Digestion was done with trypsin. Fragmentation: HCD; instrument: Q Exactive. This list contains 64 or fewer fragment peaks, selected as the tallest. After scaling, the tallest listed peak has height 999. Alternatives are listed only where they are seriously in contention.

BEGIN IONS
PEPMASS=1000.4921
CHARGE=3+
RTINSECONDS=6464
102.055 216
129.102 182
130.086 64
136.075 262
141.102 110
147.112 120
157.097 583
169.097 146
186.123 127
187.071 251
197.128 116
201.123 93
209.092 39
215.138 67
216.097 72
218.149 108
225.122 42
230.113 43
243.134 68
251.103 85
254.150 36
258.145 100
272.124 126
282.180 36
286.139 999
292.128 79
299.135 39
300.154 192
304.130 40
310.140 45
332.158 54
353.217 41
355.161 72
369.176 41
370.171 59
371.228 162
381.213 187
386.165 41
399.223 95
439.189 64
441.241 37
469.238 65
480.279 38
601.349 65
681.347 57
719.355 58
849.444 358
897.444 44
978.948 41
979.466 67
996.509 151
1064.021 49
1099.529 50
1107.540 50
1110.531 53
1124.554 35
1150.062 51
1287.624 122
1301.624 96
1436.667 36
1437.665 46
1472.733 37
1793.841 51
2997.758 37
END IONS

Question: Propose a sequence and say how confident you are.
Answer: VGEISTNTAGLYGTYK[Carbamidomethyl]YQFPASNVYAK
Estimated confidence: fairly high
Other contenders: none

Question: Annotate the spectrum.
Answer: 147.112: y1; 218.149: y2; 381.213: y3; 480.279: y4; 681.347: y6; 849.444: y8; 996.509: y9; 1124.554: y10; 1287.624: y11; 1472.733: y12; 897.444: y15²⁺; 1064.021: y18²⁺; 1099.529: y19²⁺; 1150.062: y20²⁺; 157.097: b2; 286.139: b3; 399.223: b4; 130.086: y1-NH3; 201.123: y2-NH3; 979.466: y9-NH3; 1107.540: y10-NH3; 1301.624: b24-NH3²⁺; 129.102: a2; 258.145: a3; 371.228: a4; 141.102: internal PA-CO; 169.097: internal PA; 187.071: internal GE; 215.138: internal EI-CO; 216.097: internal TN; 225.122: internal EI-H2O; 230.113: internal TAG; 243.134: internal EI; 292.128: internal YQ; 300.154: internal GEI; 370.171: internal PASN; 469.238: internal PASNV; 102.055: E immonium; 136.075: Y immonium

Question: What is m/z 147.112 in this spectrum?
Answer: The peak at m/z 147.112 is the ion y1, which here means the last residue (K), charge 1+.

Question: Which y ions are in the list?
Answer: y1, y2, y3, y4, y6, y8, y9, y10, y11, y12, y15, y18, y19 and y20.